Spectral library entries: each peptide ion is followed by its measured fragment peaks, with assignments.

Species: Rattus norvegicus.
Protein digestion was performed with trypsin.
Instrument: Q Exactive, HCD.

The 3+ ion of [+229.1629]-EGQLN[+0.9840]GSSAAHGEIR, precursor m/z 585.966
[
110.07,0.37 = immonium H
157.06,0.04
158.09,0.03 = y1-NH3
159.08,0.04 = int SA
173.06,0.03 = int N[+0.9840]G
175.12,0.18 = y1
178.23,0.14
181.11,0.04 = int AH-CO
195.09,0.05 = int HG
196.07,0.05
209.10,0.06 = int AH
214.08,0.06
229.12,0.09 = int LN[+0.9840]
230.17,0.19 = cleaved tag
242.08,0.03
258.65,0.04
271.18,0.05 = y2-NH3
272.65,0.04
288.20,0.43 = y2
306.12,0.04 = int HGE-H2O
306.17,0.34 = y5²⁺
324.13,0.07 = int HGE
324.17,0.04
329.19,0.06
331.22,0.04 = a1
341.68,0.05 = y6²⁺
359.21,0.13 = b1
377.20,0.04 = y7²⁺
386.70,0.06
416.23,0.18 = b2
420.72,0.04 = y8²⁺
433.26,0.20
457.24,0.04 = y4-NH3
474.27,0.54 = y4
484.24,0.04 = y10-NH3²⁺
516.30,0.21 = a3
541.32,0.07
544.29,1.00 = b3
553.84,0.07
594.30,0.06 = y5-NH3
611.32,0.44 = y5
629.38,0.06 = a4
640.35,0.08 = b4-NH3
657.38,0.21 = b4
676.42,0.06
682.36,0.36 = y6
753.40,0.20 = y7
772.40,0.37 = b5
801.47,0.07
801.97,0.10
829.42,0.18 = b6
840.43,0.19 = y8
888.46,0.06 = a7
898.45,0.07 = b7-H2O
916.46,0.08 = b7
927.45,0.07
967.47,0.04 = y10-NH3
984.48,0.17 = y10
985.48,0.19 = b8-H2O
1003.49,0.09 = b8
1056.51,0.03 = b9-H2O
1074.53,0.09 = b9
1099.51,0.11 = y11
1145.56,0.08 = b10
]
Conf.: 99%

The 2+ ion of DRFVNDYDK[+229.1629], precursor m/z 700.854
[
120.08,0.20 = immonium F
136.08,0.04 = immonium Y
156.12,0.04
169.52,0.04
178.22,0.93
178.23,0.33
212.10,0.05
213.09,0.05
230.11,0.05
230.17,1.00 = cleaved tag
231.08,0.04
231.75,0.04
255.11,0.89 = b2-NH3
260.39,0.04
272.13,0.30 = b2
280.53,0.04
365.21,0.09
370.46,0.05
374.18,0.10
376.27,0.88 = y1
378.52,0.04
385.15,0.07
391.21,0.05 = a3
393.71,0.05
402.18,0.40 = b3-NH3
419.20,0.09 = b3
429.65,0.05
434.12,0.05
462.26,0.06
473.25,0.08
491.30,0.21 = y2
505.32,0.06
535.30,0.07
562.33,0.07
615.29,0.06 = b5-NH3
632.31,0.28 = b5
634.83,0.08 = y8-NH3²⁺
642.38,0.15
643.34,0.55 = y8²⁺
650.32,0.07
651.39,0.08
651.89,0.68
654.36,0.56 = y3
675.35,0.19
692.34,0.09 = precursor-NH3²⁺
730.30,0.05
747.34,0.98 = b6
769.39,0.29 = y4
866.41,0.09 = y5-NH3
883.43,0.44 = y5
910.40,0.08 = b7
982.50,0.16 = y6
1025.43,0.63 = b8
1043.45,0.46
1129.56,0.24 = y7
1131.55,0.07
1144.63,0.07
1145.65,0.06
1225.54,0.07
1228.55,0.10
1242.57,0.25
1244.59,0.07
1245.59,0.30
1246.58,0.49
]
Conf.: 99%

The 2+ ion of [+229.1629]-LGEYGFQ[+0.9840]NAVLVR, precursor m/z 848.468
[
102.06,0.03 = immonium E
109.45,0.02
116.83,0.02
120.08,0.06 = immonium F
120.20,0.03
121.56,0.03
149.06,0.03
154.48,0.03
163.95,0.03
175.12,0.23 = y1
178.18,0.03
178.22,0.10
178.23,1.00
180.36,0.03
185.10,0.08
186.10,0.06
227.98,0.04
230.17,0.60 = cleaved tag
253.17,0.04
256.73,0.03
312.73,0.04
315.26,0.06 = a1
343.25,0.19 = b1
473.33,0.48
501.32,0.06 = a3
529.32,0.17 = b3
540.35,0.04 = y5-NH3
557.38,0.08 = y5
572.39,0.05
659.43,0.05
671.42,0.05 = y6
692.38,0.13 = b4
749.40,0.14 = b5
781.54,0.04
861.24,0.04
868.48,0.06 = a6
896.47,0.20 = b6
1004.55,0.15 = y9
1025.51,0.06 = b7
1139.56,0.18 = b8
1167.62,0.14 = y10
1210.59,0.07 = b9
1353.67,0.16 = y12
1466.75,0.05
1537.81,0.05
1538.80,0.16
1540.80,0.16
]
Conf.: 90%
Runners-up: [+229.1629]-LGEYGFQN[+0.9840]AVLVR 5%